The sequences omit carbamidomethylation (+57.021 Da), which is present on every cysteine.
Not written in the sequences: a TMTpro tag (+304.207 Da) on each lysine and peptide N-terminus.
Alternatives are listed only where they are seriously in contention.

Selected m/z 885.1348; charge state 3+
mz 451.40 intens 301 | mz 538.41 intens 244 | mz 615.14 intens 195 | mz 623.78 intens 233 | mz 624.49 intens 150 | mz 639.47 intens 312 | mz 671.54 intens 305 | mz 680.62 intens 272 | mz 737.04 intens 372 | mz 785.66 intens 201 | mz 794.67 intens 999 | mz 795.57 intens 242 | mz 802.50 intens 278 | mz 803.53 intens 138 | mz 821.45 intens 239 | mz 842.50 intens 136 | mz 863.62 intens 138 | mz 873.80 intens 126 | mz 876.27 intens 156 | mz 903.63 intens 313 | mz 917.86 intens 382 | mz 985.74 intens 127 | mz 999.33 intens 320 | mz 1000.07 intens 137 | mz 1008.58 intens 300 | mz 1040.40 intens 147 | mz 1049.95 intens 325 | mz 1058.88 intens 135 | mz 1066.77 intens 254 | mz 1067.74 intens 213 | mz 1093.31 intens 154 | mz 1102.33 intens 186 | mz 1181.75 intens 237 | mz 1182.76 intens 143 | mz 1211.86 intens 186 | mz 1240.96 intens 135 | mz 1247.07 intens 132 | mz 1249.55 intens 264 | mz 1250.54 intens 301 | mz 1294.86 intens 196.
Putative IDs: {"GVDAETMHTLLDYTYTSK": 0.99}
Mods: only the fixed ones
Theoretical neutral mass: 2652.3602 Da
Mass error: +8.4 ppm
Backbone bonds with an ion: 10 of 17
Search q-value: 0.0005
Source protein: Kelch-like protein 6 (KLHL6, Q8WZ60)
Protein's organism: Homo sapiens
Precursor neutral mass: 2652.383 Da
Peak identities: 451.40 = y1; 538.41 = y2; 623.78 = b9^2; 639.47 = y3; 671.54 = b10-H2O^2; 680.62 = b10^2; 737.04 = b11^2; 794.67 = b12^2; 802.50 = y4; 803.53 = y4 M+1; 876.27 = b13^2; 903.63 = y5; 999.33 = b15-H2O^2; 1008.58 = b7; 1058.88 = b16^2; 1066.77 = y6; 1067.74 = y6 M+1; 1093.31 = b17-H2O^2; 1102.33 = b17^2; 1181.75 = y7; 1182.76 = y7 M+1; 1294.86 = y8

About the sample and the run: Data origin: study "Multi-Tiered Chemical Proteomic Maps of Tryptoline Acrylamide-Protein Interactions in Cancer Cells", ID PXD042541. The sample was prepared from Homo sapiens. The study maps protein targets of stereochemically defined, alkyne-tagged tryptoline acrylamide electrophiles (stereoprobes) in human cancer cells. It combines protein-directed and cysteine-directed activity-based protein profiling of compound-treated cells. Each run appears to combine several compound treatments in one multiplexed sample. Sample details: strain: Ramos; material: cells. enzyme=trypsin. Peptides were fragmented with CID. Fragments were measured at unit resolution, so match them within 0.5 m/z.